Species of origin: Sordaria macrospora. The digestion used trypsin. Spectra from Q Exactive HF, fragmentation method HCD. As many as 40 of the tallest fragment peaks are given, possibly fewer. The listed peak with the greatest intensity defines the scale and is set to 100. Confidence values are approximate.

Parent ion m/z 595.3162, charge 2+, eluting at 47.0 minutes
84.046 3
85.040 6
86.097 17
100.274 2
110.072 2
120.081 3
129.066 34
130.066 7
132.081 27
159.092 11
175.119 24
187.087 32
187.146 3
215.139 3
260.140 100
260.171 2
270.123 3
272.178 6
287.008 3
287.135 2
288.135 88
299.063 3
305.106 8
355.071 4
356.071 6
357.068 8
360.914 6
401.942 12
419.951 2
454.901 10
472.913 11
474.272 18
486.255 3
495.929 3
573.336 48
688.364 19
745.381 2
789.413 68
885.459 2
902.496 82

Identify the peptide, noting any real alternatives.
1) TWITDVGIER, secure, 99%

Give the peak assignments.
m/z 175.119: y1
m/z 474.272: y4
m/z 573.336: y5
m/z 688.364: y6
m/z 789.413: y7
m/z 902.496: y8
m/z 288.135: b2
m/z 287.135: y2-NH3
m/z 270.123: b2-H2O
m/z 260.140: a2
m/z 187.146: int(IT-CO)
m/z 215.139: int(IT)
m/z 84.046: immonium E-H2O
m/z 86.097: immonium L/I
m/z 159.092: immonium W

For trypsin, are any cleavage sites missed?
None were missed.

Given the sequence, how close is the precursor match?
A theoretical m/z of 595.3142 puts the error at +3.3 ppm.

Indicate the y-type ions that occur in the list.
y1, y4, y5, y6, y7 and y8.

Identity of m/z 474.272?
The peak at m/z 474.272 comes from y4, that is, the last 4 residues (GIER), charge 1+.